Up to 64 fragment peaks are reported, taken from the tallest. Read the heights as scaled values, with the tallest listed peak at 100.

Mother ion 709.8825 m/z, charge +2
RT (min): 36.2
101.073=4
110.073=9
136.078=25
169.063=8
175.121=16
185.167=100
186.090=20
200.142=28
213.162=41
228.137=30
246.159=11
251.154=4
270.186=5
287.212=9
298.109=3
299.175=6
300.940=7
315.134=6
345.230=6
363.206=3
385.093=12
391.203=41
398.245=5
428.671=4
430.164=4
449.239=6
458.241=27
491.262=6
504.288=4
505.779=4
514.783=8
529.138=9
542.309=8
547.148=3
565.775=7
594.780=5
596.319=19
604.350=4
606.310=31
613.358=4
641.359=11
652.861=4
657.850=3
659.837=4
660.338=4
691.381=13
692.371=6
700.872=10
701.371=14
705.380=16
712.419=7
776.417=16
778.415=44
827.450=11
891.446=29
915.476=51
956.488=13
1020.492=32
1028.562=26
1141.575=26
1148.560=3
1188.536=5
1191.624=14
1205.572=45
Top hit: NLYLHSSISQTR (very high, 99%)
Modifications: none
Formula: C61H99N19O20
Calculated monoisotopic mass: 1417.7314 Da
Mass error: +13.4 ppm
Cleavages seen: 9 of 11
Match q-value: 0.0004
Observed mass: 1417.750 Da
Order taken from the database: S9-T11
Fragment assignments:
101.073: immonium Q
110.073: immonium H
136.078: immonium Y
175.121: y1
200.142: a2
228.137: b2
251.154: int. LH
363.206: a3
391.203: b3
449.239: y8-H2O^2
458.241: y8^2
491.262: y4
504.288: b4
505.779: y9-H2O^2
514.783: y9^2
596.319: y10^2
604.350: y5
652.861: y11^2
691.381: y6
700.872: precursor-H2O^2
701.371: precursor-NH3^2
778.415: y7
915.476: y8
1028.562: y9
1191.624: y10

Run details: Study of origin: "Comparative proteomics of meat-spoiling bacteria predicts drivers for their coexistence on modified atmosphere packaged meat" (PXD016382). Peptides were generated by digestion with trypsin. Acquired on Q Exactive HF-X with HCD.